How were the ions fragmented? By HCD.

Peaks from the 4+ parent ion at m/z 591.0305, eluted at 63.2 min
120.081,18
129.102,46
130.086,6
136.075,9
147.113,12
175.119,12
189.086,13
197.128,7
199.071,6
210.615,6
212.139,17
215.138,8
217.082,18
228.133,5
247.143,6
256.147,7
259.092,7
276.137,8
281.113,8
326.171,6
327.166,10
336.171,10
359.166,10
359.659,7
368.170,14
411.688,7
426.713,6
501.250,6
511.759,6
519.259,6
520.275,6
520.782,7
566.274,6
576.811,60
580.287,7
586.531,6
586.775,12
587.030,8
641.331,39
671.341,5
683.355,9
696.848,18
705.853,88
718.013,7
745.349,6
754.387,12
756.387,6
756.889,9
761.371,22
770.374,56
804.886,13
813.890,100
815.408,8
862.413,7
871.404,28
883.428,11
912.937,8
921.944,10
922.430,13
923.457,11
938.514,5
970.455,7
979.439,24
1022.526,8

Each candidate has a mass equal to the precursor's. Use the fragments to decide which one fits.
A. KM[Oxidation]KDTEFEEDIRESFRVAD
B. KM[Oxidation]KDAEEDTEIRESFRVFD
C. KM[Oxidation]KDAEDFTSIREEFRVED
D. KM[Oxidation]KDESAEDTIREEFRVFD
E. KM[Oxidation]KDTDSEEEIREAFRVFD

E, which is KM[Oxidation]KDTDSEEEIREAFRVFD.

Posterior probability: 99%
Annotated peaks: 281.113 = y2 +FD, 683.355 = y5 +FRV, 754.387 = y6 +A, 883.428 = y7 +E, 576.811 = y9 2+ +IR, 641.331 = y10 2+ +E, 705.853 = y11 2+ +E, 770.374 = y12 2+ +E, 813.890 = y13 2+ +S, 871.404 = y14 2+ +D, 979.439 = y16 2+ +DT, 276.137 = b2 +KM[Oxidation], 519.259 = b4 +KD, 368.170 = b6 2+ +TD, 411.688 = b7 2+ +S, 511.759 = y8-NH3 2+, 696.848 = y11-H2O 2+, 761.371 = y12-H2O 2+, 804.886 = y13-H2O 2+, 212.139 = b2-CH4SO, 501.250 = b4-H2O, 359.166 = b6-H2O 2+, 359.659 = b6-NH3 2+, 586.531 = parent-H2O 4+, 586.775 = parent-NH3 4+, 189.086 = internal DT-CO, 199.071 = internal DT-H2O, 217.082 = internal DT, 247.143 = internal VF, 259.092 = internal EE, 120.081 = immonium F, 587.030 = parent-NH3 4+ 13C